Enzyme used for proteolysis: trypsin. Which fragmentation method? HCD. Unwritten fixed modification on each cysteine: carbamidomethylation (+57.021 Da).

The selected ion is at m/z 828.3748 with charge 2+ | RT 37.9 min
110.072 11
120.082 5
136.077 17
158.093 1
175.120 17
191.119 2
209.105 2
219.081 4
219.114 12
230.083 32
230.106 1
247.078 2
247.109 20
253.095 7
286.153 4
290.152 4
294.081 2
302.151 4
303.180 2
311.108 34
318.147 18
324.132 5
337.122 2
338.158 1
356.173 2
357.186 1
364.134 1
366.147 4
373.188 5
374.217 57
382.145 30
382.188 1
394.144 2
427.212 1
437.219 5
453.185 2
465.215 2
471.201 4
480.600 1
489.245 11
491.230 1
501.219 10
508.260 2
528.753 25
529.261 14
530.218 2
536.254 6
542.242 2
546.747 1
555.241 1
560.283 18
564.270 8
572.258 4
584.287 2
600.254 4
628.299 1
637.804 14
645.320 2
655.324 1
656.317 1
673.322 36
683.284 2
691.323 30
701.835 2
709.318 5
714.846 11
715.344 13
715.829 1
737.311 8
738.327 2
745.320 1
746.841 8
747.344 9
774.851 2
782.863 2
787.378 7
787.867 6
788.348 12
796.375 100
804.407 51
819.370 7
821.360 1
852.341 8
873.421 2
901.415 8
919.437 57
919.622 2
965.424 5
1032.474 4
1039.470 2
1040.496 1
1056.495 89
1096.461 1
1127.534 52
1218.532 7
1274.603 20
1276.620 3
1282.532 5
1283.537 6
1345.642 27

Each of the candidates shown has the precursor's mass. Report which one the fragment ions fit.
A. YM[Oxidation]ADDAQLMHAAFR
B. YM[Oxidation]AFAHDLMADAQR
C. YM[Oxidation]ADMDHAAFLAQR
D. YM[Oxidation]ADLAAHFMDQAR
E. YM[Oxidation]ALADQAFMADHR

Option B, YM[Oxidation]AFAHDLMADAQR.

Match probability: 99%
Fragment matches: [(796.375, "prec-CH4SO 2+"), (1056.495, "y9"), (374.217, "y3"), (919.437, "y8"), (1127.534, "y10"), (804.407, "y7"), (673.322, "y12 2+"), (311.108, "b2"), (382.145, "b3"), (691.323, "y6"), (1345.642, "y12"), (528.753, "y9 2+"), (247.109, "b2-CH4SO"), (1274.603, "y11"), (560.283, "y5"), (318.147, "b3-CH4SO"), (136.077, "Imm-Y"), (175.120, "y1"), (637.804, "y11 2+"), (715.344, "y13-CH4SO 2+ isotope"), (219.114, "internal-AF"), (714.846, "y13-CH4SO 2+"), (489.245, "y4"), (110.072, "Imm-H"), (747.344, "y13 2+ isotope"), (737.311, "b6"), (564.270, "y10 2+"), (746.841, "y13 2+"), (852.341, "b7"), (787.378, "y7-NH3"), (819.370, "prec-H2O 2+"), (253.095, "internal-HD"), (1218.532, "b11-CH4SO"), (536.254, "b5-CH4SO"), (1283.537, "b11 isotope"), (1282.532, "b11"), (437.219, "internal-AHDL"), (709.318, "a6"), (965.424, "b8"), (324.132, "internal-AHD"), (120.082, "Imm-F"), (1032.474, "b9-CH4SO"), (219.081, "internal-M[Oxidation]A"), (600.254, "b5"), (572.258, "a5"), (290.152, "internal-AFA"), (286.153, "y2-NH3"), (471.201, "internal-FAHD"), (191.119, "internal-AF-CO"), (738.327, "y13-NH3 2+"), (209.105, "internal-AH"), (356.173, "internal-FAH"), (303.180, "y2"), (1039.470, "y9-NH3"), (465.215, "b4-CH4SO"), (1096.461, "b9"), (364.134, "b3-H2O"), (427.212, "internal-AFAH"), (158.093, "y1-NH3")]